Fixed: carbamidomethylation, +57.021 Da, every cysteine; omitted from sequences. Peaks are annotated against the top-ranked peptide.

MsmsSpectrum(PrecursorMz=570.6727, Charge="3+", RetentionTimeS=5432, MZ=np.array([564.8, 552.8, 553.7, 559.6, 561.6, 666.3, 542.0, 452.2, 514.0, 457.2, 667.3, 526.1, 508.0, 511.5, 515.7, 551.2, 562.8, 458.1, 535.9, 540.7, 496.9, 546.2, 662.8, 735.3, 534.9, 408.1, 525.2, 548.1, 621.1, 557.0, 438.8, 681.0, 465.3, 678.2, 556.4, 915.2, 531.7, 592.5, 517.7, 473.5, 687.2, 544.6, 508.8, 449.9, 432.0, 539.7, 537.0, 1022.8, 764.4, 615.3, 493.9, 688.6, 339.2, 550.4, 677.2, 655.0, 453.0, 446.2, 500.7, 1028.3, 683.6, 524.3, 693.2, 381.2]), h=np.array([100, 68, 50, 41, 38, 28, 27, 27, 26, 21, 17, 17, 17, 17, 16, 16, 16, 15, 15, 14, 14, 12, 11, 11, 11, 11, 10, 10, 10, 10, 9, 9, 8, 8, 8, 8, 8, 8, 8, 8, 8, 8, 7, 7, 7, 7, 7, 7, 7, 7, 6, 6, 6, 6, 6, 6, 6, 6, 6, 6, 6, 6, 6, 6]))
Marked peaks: 452.2 = y3, 666.3 = y5, 735.3 = y12^2+, 514.0 = b9-H2O^2+, 621.1 = b11-H2O^2+ or y10^2+
Interpretation: QLLNILHVITIYNR (90%)
Mods: none | Calculated mass: 1708.9988 Da | Mass error: -1.5 ppm | Share of listed intensity explained: 11% | Bond coverage: 3 of 13 | Protein match: Alpha-1,4 glucan phosphorylase (PIBRA_LOCUS1574, A0A9P0T3A1) | Order not shown by the fragments: Q1-L2, L3-I9, T10-I11, Y12-R14

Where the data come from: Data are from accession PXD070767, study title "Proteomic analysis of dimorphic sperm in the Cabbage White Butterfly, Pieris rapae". Derived from Pieris rapae rapae. The study characterizes the sperm proteome of the Cabbage White butterfly, comparing fertilizing eupyrene sperm with anucleate apyrene sperm. Sperm morphs were separated by panning from wild-caught adult males, pooled three males per biological replicate (six per morph), and analyzed label-free with technical replicates. Sample conditions: health: wild-caught adult male. The protein sample was treated with trypsin for digestion. For these measurements the instrument was Orbitrap Fusion Lumos and fragmentation was done by CID. The fragment scans are low resolution (about ±0.5 m/z).